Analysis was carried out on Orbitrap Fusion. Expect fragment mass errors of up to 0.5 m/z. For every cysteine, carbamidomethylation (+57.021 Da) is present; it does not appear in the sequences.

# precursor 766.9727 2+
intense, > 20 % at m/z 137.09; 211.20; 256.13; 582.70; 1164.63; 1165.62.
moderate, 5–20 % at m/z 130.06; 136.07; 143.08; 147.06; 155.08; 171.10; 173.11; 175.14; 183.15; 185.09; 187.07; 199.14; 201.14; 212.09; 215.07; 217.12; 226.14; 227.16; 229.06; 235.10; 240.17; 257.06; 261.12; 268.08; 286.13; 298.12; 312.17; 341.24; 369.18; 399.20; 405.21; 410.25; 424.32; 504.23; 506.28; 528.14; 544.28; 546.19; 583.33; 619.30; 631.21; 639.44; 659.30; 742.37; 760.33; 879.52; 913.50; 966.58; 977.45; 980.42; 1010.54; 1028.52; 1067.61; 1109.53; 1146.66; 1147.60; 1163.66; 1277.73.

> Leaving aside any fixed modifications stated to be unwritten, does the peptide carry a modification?
Modified: yes (a heavy SILAC label on K13 and a heavy SILAC label on K14).

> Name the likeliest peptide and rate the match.
1. AAILPTSIFLTNK(+8.01)K(+8.01), 99%

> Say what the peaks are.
[(155.08, "y1"), (405.21, "y3"), (506.28, "y4"), (619.30, "y5"), (879.52, "y7"), (966.58, "y8"), (1067.61, "y9"), (1164.63, "y10"), (583.33, "y10++"), (1277.73, "y11"), (639.44, "y11++"), (143.08, "b2"), (256.13, "b3"), (369.18, "b4"), (137.09, "y1-H2O"), (1146.66, "y10-H2O"), (1010.54, "b10-NH3"), (341.24, "a4"), (1165.62, "y10 isotope")]

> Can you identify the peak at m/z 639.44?
The peak at m/z 639.44 belongs to y11++, i.e. the last 11 residues (LPTSIFLTNKK), charge 2+.